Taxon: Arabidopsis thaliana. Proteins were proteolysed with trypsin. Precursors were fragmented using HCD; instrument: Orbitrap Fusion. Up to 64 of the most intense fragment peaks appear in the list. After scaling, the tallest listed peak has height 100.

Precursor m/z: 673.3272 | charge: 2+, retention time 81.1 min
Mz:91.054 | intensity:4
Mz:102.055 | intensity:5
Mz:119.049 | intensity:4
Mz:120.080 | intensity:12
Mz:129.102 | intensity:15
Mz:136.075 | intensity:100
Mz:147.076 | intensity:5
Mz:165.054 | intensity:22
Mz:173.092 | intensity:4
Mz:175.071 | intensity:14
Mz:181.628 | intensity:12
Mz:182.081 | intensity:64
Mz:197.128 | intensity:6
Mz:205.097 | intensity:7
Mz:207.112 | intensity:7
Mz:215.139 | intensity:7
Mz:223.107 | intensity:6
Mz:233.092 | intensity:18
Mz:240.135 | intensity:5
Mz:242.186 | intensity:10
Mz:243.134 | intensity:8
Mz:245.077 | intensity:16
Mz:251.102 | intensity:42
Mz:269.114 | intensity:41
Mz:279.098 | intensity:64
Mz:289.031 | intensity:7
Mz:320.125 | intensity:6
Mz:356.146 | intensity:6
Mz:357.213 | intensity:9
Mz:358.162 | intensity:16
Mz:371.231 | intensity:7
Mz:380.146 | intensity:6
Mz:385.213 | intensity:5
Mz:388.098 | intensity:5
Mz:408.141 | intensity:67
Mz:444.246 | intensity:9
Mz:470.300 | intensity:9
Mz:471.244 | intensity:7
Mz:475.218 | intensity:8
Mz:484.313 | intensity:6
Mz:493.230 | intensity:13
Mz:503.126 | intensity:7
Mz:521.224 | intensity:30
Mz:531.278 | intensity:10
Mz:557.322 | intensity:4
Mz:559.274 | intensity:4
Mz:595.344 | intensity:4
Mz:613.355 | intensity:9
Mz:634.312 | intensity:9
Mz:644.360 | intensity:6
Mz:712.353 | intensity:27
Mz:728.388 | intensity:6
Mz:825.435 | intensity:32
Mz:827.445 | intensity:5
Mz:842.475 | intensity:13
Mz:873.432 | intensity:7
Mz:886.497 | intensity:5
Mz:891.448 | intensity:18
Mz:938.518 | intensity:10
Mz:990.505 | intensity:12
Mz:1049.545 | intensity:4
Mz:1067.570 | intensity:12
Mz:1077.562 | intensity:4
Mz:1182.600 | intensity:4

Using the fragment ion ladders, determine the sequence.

Precursor at m/z 673.3272 and 2+, hence neutral mass 1344.640 Da.

y series, read from the C-terminus, beginning at water plus a proton (19.018):
y1 182.081: +163.063 = Y
y2 269.114: +87.033 = S
y3 356.146: +87.032 = S
y? 712.353: +356.207 = residues left unassigned
y? 825.435: +113.082 = L/I
y? 938.518: +113.083 = L/I
y? 1067.570: +129.052 = E
y? 1182.600: +115.030 = D
Intact peptide (MH+) less the final y ion: 163.05 = Y

b ladder from the N-terminus, baseline proton = 1.007:
b2 279.098: +278.091 = a gap consistent with D + Y, or F + M, or M + M(+15.99)
b3 408.141: +129.043 = E
b4 521.224: +113.083 = L/I
b5 634.312: +113.088 = L/I
b7 891.448: +257.136 = a gap consistent with A + W, or E + K, or R + T
b8 990.505: +99.057 = V
Final b -> MH+ less water: 337.13 = residues left unassigned

From these steps alone: YDELL(257.136 Da)VSSY. Each L may be isoleucine.

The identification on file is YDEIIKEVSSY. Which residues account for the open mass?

Gap 257.136 -> KE (257.138)
Calculated mass 1344.645 Da; observed 1344.640 Da.

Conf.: almost certain
Identified fragments:
102.055: immonium E
136.075: immonium Y
147.076: int. SS-CO
175.071: int. SS
182.081: y1
215.139: int. EI-CO
242.186: int. IK
243.134: int. EI
245.077: int. DE
251.102: a2
269.114: y2
279.098: b2
356.146: y3
357.213: int. KEV
358.162: int. DEI
371.231: int. IKE
380.146: a3
408.141: b3
444.246: int. KEVS
470.300: int. IKEV
471.244: int. DEII
484.313: int. EIIK
493.230: a4
521.224: b4
634.312: b5
712.353: y6
825.435: y7
873.432: b7-H2O
891.448: b7
938.518: y8
990.505: b8
1049.545: y9-H2O
1067.570: y9
1077.562: b9
1182.600: y10